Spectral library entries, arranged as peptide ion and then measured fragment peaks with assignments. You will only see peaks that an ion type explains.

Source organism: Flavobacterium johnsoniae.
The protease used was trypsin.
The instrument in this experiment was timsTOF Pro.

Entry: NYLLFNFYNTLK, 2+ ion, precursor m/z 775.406
- 278.111[23] <b2>
- 363.201[24] <a3>
- 374.171[20] <b3-NH3>
- 391.196[100] <b3>
- 504.272[50] <b4>
- 638.355[88] <y5>
- 785.413[12] <y6>
- 882.443[17] <y7-NH3>
- 899.469[51] <y7>
- 1029.493[13] <y8-NH3>
- 1046.527[98] <y8>
- 1159.625[55] <y9>
- 1272.690[39] <y10>
Certainty: secure, 99%